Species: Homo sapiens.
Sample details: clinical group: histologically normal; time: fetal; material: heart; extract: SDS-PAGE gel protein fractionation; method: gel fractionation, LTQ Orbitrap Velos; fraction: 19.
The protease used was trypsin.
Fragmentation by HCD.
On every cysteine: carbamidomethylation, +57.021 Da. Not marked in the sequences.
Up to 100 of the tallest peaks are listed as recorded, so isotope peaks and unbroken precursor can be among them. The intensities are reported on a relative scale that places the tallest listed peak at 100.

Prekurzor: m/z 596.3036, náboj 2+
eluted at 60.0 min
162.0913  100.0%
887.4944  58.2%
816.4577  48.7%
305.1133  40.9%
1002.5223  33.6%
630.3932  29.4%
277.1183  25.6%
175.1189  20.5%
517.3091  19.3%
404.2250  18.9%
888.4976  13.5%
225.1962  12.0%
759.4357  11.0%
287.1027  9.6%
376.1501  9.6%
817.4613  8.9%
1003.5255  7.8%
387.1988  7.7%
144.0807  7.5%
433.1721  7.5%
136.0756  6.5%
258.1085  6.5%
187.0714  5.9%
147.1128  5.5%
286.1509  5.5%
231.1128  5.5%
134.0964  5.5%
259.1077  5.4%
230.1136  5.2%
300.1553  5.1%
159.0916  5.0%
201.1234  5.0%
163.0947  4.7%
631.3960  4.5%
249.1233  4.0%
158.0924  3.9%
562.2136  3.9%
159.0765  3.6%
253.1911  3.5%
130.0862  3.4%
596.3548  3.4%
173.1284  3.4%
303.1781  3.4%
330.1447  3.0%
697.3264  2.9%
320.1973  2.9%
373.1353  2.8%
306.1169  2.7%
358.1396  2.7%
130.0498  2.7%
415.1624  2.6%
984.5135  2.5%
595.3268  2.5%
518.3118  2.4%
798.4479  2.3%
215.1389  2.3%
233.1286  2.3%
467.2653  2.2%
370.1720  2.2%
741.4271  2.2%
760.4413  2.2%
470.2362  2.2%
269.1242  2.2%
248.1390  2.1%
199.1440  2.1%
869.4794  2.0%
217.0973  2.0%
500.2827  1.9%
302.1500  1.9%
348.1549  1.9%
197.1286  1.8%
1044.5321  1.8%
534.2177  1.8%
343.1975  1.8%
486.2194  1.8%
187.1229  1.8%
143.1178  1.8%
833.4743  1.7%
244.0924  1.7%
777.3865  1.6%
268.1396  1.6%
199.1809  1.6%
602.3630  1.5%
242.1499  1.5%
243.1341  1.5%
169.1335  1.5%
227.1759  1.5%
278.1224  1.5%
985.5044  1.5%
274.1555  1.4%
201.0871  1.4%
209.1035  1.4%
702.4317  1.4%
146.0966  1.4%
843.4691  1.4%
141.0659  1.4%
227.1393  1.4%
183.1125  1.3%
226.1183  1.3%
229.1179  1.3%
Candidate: [Acetyl]-FDAGELITQR (prob. 99%)
Formula: C52H82N14O18; Calculated mass: 1190.5932 Da; Mass error: -0.4 ppm; Matched intensity: 80%; Bonds covered: 9 of 9; Protein match: Prohibitin 1 (PHB1, P35232); Position in protein: 134-143; Organism: Homo sapiens; Neutral mass: 1190.593 Da; Order not shown by the fragments: none
Annotated peaks:
175.1189,y1
303.1781,y2
404.2250,y3
517.3091,y4
630.3932,y5
759.4357,y6
816.4577,y7
887.4944,y8
1002.5223,y9
305.1133,b2
376.1501,b3
433.1721,b4
562.2136,b5
158.0924,y1-NH3
286.1509,y2-NH3
387.1988,y3-NH3
500.2827,y4-NH3
741.4271,y6-H2O
798.4479,y7-H2O
869.4794,y8-H2O
984.5135,y9-H2O
287.1027,b2-H2O
358.1396,b3-H2O
415.1624,b4-H2O
162.0913,a1
277.1183,a2
348.1549,a3
534.2177,a5
159.0765,int DA-CO
187.0714,int DA
197.1286,int IT-H2O
199.1809,int LI-CO
215.1389,int IT
227.1759,int LI
230.1136,int TQ
243.1341,int EL
244.0924,int DAG
258.1085,int AGE
300.1553,int GEL
343.1975,int ITQ
373.1353,int DAGE
163.0947,a1 iso1
278.1224,a2 iso1
306.1169,b2 iso1
518.3118,y4 iso1
631.3960,y5 iso1
760.4413,y6 iso1
817.4613,y7 iso1
888.4976,y8 iso1
1003.5255,y9 iso1